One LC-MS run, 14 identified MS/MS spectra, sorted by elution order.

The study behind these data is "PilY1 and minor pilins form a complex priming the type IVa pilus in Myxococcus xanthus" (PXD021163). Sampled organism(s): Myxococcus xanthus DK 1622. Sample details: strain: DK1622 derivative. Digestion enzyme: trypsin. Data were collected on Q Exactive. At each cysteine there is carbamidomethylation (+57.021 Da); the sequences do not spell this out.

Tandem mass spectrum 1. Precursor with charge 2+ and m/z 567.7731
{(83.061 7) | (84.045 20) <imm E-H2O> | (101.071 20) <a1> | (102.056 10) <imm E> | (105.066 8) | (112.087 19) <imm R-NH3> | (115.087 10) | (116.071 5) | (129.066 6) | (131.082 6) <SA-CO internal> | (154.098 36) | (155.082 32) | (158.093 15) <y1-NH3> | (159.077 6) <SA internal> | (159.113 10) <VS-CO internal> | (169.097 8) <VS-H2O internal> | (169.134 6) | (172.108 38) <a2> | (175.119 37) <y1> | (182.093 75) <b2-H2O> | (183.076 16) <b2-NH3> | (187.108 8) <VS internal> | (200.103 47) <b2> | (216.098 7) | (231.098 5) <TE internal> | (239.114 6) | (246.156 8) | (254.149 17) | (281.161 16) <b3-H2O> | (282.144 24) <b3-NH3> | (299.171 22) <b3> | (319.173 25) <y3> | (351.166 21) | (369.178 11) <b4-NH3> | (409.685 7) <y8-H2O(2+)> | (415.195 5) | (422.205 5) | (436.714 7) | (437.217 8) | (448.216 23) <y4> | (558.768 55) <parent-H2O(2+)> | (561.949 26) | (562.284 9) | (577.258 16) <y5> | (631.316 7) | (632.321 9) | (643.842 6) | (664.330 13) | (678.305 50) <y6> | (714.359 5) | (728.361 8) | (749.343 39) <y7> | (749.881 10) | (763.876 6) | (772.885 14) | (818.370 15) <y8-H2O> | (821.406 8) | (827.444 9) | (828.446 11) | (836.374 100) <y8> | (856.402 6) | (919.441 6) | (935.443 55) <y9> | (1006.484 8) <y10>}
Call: QAVSATEEGSR (confidence 99%)
Matched intensity: 70%; Species: Myxococcus xanthus

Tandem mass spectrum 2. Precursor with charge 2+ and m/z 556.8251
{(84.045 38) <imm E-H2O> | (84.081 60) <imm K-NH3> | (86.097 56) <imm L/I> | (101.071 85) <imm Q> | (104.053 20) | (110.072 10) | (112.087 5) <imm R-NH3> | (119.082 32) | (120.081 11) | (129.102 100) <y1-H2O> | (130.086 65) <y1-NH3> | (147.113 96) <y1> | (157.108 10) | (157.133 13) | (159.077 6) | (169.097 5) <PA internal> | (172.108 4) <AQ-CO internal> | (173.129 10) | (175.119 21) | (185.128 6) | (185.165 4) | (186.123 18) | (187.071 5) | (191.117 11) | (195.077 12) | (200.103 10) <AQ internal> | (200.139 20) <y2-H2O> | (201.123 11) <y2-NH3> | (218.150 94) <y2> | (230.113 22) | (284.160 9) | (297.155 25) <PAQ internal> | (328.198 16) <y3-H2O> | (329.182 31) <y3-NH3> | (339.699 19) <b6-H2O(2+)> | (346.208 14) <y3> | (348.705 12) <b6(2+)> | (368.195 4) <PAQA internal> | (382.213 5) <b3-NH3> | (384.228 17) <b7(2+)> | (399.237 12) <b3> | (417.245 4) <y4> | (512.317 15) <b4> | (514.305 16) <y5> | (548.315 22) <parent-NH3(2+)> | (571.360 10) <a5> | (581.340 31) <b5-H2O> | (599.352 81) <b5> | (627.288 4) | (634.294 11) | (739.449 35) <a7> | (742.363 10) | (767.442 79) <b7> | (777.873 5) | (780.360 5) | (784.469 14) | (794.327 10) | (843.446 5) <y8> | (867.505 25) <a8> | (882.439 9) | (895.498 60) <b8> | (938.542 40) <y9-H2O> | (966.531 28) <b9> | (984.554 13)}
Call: RLELSPAQAK (confidence 99%)
Matched intensity: 81%; Species: Myxococcus xanthus

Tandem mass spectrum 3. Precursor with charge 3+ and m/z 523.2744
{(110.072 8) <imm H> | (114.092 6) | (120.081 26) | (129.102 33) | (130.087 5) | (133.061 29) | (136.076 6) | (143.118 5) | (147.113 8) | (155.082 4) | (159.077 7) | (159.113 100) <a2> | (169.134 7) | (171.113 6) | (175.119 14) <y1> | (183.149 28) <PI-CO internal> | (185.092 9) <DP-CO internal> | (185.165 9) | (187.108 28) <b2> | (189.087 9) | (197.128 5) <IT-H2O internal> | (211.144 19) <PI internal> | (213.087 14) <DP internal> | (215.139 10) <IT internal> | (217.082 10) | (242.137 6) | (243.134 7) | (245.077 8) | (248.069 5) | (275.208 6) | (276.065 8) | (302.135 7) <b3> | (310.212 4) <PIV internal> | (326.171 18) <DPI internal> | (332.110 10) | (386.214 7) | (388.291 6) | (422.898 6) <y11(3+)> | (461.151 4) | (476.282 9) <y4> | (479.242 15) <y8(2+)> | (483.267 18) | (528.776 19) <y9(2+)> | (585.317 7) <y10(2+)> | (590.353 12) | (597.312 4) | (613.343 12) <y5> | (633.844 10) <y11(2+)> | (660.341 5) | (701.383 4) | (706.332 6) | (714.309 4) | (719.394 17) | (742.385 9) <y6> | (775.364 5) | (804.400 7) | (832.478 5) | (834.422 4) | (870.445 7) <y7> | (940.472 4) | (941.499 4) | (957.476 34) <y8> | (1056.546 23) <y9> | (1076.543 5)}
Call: SVDPIVSQEHSITR (confidence 99%)
Matched intensity: 55%; Species: Myxococcus xanthus
Another precursor seems to contribute: DCSEDEIESDLKK (3+), giving y1 147.113, y2 275.208, b2 276.065, y3 388.291, y5 590.353, y6 719.394, y7 832.478, y9 1076.543

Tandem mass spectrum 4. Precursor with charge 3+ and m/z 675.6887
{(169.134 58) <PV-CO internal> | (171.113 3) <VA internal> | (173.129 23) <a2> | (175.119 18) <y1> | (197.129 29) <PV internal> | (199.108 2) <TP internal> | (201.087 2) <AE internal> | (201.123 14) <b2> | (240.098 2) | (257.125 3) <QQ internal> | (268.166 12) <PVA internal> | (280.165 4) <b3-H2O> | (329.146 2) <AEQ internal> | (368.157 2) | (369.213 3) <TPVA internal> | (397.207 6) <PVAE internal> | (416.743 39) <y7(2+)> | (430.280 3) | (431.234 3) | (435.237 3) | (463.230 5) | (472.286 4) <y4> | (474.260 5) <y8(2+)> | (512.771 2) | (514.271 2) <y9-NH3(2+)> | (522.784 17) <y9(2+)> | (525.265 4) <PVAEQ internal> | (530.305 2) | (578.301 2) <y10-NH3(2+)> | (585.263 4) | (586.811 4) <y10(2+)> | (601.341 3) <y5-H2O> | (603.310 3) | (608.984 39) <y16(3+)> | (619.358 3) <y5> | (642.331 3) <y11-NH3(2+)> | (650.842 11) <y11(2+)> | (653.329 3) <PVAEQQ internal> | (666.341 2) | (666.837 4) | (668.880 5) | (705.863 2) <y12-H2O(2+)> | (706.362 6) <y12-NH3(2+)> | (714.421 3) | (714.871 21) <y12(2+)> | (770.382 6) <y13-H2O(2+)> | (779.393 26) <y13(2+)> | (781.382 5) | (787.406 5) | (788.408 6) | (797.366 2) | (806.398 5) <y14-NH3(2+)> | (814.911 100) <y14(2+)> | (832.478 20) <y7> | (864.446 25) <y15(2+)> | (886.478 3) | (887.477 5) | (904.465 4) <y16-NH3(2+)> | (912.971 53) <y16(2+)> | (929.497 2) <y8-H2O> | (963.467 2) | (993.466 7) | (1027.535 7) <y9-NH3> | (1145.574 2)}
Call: VTPVAEQQQPDGRFPTVR (confidence 99%)
Matched intensity: 88%; Species: Myxococcus xanthus

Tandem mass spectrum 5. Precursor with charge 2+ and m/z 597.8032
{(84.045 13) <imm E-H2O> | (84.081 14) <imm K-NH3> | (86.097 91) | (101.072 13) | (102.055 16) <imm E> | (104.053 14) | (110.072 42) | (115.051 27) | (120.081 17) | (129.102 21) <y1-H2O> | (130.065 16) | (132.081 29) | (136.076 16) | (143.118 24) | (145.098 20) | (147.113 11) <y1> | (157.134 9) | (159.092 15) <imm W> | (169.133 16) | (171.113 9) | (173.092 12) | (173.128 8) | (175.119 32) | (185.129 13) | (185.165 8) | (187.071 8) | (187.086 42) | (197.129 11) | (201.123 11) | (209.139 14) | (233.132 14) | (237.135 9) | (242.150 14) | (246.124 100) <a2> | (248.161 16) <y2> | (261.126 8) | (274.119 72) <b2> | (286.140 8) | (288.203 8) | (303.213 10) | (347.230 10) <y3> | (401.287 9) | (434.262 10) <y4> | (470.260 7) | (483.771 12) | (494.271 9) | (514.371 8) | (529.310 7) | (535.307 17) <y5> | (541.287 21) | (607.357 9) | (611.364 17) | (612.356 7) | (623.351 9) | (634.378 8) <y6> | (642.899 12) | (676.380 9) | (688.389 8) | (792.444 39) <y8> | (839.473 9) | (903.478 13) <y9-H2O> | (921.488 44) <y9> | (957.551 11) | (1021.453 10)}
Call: SWEGTVTSVTK (confidence 99%)
Matched intensity: 36%; Species: Myxococcus xanthus

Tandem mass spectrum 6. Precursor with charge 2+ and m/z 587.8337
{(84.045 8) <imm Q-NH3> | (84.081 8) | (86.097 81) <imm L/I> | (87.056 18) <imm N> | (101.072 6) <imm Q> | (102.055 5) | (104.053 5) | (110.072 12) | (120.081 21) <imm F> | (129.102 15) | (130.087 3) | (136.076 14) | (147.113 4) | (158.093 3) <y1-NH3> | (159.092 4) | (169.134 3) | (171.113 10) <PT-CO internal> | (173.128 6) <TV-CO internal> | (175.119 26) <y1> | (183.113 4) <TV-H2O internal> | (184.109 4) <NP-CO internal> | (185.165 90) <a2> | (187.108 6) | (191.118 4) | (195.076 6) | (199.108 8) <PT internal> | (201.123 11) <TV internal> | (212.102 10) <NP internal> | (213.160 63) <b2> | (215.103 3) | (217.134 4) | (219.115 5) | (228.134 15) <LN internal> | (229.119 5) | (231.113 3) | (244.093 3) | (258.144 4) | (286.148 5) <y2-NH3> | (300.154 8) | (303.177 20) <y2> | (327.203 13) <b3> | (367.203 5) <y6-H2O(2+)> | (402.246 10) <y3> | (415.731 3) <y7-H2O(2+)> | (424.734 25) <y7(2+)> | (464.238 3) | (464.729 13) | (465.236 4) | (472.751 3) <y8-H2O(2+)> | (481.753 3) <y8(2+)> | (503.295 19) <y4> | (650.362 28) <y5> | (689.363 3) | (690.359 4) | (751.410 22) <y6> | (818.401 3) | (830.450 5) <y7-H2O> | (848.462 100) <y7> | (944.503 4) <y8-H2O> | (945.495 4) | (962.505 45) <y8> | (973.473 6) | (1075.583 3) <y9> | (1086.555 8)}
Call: VLNPTFTVQR (confidence 99%)
Matched intensity: 80%; Species: Myxococcus xanthus

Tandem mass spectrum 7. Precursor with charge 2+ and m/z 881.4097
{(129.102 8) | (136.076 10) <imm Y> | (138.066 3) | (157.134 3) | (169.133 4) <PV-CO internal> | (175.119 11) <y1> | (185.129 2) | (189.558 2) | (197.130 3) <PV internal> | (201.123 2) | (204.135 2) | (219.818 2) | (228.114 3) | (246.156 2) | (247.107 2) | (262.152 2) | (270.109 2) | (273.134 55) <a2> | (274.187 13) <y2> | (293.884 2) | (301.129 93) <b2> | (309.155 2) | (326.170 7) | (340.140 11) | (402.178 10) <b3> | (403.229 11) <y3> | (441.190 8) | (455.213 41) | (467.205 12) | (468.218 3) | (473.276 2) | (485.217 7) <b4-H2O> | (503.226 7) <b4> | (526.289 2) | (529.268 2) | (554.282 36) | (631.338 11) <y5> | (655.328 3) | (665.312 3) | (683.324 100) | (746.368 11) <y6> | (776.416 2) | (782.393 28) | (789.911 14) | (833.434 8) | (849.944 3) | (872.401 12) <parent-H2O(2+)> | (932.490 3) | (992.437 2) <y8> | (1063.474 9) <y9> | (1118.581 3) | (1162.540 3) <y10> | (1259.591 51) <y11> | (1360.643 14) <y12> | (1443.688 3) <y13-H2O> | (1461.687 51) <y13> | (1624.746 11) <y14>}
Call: HYTTPVAMDDLDEVR (confidence 99%)
Matched intensity: 55%; Species: Myxococcus xanthus

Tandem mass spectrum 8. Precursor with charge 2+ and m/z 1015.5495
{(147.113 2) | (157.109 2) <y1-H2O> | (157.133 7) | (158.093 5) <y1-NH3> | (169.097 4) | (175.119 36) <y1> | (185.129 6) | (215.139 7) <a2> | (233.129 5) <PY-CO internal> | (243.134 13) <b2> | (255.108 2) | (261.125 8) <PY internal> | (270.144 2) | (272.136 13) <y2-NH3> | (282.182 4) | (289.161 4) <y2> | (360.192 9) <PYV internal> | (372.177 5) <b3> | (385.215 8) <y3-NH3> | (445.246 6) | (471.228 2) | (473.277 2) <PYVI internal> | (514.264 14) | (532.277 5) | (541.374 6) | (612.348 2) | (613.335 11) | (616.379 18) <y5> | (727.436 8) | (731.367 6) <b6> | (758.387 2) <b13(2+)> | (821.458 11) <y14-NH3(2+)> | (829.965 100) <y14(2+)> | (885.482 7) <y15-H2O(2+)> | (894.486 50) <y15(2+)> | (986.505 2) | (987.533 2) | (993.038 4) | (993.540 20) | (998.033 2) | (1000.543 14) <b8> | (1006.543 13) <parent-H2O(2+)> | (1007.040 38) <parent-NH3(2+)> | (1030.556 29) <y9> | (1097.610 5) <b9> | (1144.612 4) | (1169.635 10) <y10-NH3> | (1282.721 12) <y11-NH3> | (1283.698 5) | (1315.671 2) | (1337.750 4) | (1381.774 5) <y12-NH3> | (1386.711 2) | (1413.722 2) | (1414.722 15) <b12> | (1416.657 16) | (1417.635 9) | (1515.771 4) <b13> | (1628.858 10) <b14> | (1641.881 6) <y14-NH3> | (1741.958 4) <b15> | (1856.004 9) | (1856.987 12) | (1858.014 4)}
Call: LEEPYVIRPTSETIINR (confidence 99%)
Matched intensity: 73%; Species: Myxococcus xanthus

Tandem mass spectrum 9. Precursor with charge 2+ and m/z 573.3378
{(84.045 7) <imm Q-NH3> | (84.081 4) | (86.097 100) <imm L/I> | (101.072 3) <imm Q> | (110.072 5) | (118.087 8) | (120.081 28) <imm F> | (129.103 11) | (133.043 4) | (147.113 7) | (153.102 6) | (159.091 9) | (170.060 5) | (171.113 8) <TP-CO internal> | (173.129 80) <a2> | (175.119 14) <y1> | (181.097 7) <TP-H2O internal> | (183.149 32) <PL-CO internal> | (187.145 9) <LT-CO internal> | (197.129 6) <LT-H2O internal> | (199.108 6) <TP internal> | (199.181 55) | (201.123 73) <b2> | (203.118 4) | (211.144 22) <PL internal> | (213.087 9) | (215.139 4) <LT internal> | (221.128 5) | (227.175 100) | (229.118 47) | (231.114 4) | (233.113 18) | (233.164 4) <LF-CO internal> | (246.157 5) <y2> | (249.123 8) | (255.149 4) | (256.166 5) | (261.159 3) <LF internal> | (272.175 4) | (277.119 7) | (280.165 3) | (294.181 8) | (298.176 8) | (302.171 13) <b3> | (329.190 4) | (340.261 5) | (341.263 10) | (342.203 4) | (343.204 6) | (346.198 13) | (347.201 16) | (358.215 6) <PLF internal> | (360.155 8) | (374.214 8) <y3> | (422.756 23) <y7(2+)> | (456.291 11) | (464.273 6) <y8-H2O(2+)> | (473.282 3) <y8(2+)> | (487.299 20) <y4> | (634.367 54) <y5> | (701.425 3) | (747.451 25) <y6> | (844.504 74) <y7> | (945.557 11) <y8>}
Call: SLTPLFLQAR (confidence 99%)
Matched intensity: 61%; Species: Myxococcus xanthus

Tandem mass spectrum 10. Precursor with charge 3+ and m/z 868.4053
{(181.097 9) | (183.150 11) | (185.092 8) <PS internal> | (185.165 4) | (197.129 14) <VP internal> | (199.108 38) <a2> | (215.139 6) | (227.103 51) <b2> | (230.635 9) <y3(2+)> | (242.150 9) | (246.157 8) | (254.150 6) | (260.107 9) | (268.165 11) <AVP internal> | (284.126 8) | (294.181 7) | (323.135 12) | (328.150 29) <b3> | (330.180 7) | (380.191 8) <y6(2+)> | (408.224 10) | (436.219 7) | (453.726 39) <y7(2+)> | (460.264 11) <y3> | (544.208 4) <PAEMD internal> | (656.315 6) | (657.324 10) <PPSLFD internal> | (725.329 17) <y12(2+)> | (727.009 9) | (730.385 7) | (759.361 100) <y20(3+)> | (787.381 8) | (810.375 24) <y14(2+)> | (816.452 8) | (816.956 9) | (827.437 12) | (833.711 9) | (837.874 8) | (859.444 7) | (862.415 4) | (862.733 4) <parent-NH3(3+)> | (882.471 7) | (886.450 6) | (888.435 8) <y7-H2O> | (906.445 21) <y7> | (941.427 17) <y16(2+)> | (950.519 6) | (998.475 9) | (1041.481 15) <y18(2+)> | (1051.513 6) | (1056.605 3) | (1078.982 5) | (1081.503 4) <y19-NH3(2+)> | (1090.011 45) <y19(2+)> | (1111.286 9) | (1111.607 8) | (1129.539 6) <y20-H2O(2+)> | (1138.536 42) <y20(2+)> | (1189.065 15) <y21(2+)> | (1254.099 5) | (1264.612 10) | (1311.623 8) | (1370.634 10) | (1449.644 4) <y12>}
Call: PETPPSLFDAVPAEMDFPSDERR (confidence 90%)
Matched intensity: 66%; Species: Myxococcus xanthus

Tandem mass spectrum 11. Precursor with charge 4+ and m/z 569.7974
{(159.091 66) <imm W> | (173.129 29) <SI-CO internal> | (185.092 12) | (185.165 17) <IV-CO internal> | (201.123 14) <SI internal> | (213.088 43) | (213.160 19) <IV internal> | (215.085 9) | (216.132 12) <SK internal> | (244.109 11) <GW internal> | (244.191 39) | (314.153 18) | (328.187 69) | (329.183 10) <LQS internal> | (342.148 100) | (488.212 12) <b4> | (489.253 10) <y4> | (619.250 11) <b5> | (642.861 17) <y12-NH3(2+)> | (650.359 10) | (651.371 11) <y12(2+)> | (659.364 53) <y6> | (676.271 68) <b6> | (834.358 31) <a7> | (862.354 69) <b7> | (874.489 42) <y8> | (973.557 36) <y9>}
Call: RDESMGWLQSIVSKGLGWAR (confidence 90%)
Matched intensity: 64%; Species: Myxococcus xanthus

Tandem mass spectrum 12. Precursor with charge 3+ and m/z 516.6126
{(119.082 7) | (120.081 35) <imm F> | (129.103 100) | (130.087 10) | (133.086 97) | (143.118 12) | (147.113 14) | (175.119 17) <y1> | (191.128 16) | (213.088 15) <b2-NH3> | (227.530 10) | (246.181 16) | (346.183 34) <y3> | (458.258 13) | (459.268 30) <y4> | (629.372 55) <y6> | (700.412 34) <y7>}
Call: TQDVASFVAGLLGNR (confidence 90%)
Matched intensity: 43%; Species: Myxococcus xanthus

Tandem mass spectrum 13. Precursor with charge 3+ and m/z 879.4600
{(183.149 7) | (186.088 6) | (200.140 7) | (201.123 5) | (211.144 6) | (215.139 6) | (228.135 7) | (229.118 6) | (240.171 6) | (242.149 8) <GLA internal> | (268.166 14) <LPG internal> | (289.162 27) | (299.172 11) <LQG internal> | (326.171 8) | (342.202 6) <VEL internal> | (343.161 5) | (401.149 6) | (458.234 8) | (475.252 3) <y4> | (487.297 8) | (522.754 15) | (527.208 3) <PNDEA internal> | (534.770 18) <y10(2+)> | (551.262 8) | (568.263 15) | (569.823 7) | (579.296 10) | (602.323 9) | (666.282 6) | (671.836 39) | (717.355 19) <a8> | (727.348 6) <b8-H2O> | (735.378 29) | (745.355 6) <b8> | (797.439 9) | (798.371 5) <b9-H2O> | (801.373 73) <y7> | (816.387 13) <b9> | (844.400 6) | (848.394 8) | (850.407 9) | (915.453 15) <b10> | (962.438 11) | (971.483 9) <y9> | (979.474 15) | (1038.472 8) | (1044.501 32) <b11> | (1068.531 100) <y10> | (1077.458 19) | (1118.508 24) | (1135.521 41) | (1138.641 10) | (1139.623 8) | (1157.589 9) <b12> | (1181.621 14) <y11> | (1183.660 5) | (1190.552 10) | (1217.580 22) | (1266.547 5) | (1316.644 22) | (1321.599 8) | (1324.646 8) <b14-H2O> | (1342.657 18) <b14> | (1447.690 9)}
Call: TPDGGFGLAVELQGILPGIPNDEAQK (confidence 90%)
Matched intensity: 44%; Species: Myxococcus xanthus
Another precursor seems to contribute: TEKPDLILLDVMMPGMDGPTTFGR (3+), giving y7 735.378, b7 797.439, y8 850.407, y10 1038.472, y11 1135.521, b10 1138.641

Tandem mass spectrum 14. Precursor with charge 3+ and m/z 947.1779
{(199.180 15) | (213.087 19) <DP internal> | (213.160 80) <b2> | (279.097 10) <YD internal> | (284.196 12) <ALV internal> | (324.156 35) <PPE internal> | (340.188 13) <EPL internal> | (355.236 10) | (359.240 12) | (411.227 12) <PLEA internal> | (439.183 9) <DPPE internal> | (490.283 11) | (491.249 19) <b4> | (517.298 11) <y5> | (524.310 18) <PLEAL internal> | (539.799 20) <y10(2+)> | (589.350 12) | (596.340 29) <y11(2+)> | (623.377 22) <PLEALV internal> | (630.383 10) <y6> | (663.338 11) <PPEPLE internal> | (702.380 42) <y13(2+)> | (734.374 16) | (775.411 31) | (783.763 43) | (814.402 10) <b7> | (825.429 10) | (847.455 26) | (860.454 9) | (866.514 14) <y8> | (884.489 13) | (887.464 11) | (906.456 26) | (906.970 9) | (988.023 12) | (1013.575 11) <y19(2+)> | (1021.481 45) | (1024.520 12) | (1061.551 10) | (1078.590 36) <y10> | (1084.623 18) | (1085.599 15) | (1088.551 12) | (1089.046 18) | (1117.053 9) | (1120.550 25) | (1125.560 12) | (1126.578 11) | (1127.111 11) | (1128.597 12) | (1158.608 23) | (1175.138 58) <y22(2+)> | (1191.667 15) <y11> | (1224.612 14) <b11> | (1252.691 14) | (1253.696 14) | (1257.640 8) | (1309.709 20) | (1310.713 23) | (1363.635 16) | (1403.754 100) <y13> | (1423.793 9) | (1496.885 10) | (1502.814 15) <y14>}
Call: IVYDPPEPLEALVPDLPDHVIAAVEK (confidence 90%)
Matched intensity: 51%; Species: Myxococcus xanthus
Another precursor seems to contribute: LIQAQSTAAMLTTFNEVDMGEVMALR (3+), giving b3 355.236, y3 359.240, y4 490.283, y5 589.350, y7 775.411, b9 884.489, y8 906.456, y9 1021.481, y10 1120.550, y12 1363.635